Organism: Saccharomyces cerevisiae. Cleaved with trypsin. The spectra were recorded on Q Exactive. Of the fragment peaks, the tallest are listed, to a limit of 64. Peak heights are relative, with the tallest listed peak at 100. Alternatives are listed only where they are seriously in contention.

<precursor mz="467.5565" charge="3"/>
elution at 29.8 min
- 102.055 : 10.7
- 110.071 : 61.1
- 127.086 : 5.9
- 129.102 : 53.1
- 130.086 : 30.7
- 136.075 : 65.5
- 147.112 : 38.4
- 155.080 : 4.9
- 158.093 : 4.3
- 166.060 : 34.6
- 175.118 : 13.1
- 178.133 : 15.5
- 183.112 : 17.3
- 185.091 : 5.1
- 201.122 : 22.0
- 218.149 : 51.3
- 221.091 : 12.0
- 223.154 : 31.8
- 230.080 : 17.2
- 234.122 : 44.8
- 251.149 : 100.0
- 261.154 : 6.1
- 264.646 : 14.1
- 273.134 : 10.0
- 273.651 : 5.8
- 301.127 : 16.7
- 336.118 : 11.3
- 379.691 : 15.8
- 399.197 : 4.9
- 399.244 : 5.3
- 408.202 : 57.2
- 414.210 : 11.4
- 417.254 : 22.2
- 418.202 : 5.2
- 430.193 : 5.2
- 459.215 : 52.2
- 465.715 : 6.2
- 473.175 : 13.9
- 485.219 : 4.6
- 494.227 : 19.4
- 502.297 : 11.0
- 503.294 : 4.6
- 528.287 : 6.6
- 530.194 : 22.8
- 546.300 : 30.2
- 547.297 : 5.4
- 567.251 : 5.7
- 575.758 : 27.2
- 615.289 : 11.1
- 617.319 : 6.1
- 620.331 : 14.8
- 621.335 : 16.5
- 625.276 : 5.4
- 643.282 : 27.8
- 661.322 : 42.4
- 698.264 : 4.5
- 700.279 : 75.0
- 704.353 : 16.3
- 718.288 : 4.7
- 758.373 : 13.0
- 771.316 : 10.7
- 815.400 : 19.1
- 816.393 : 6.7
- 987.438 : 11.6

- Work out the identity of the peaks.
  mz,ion
251.149,b2+
136.075,immonium Y
110.071,immonium H
408.202,y7++
129.102,y1-H2O+
661.322,y5+
147.112,y1+
223.154,a2+
130.086,y1-NH3+
546.300,y4+
643.282,b6+
575.758,y10++
417.254,y3+
494.227,y9++
815.400,y7+
301.127,int HY
379.691,y6++
264.646,y4-H2O++
473.175,int HYGD
758.373,y6+
221.091,int YG
987.438,y9+
414.210,b3+
336.118,int YGD
615.289,a6+
102.055,immonium E
273.134,int HY-CO
528.287,y4-H2O+
465.715,y8++
127.086,int GP-CO
273.651,y4++
567.251,y10-NH3++
625.276,b6-H2O+
399.244,y3-H2O+
155.080,int GP
399.197,y7-H2O++
485.219,y9-H2O++

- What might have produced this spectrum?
  LHYGDGPDENRK (prob. 99%)

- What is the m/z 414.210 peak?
  m/z 414.210 represents b3+, namely the first 3 residues (LHY), charge 1+.

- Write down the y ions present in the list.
  y1, y3, y4, y5, y6, y7, y8, y9 and y10.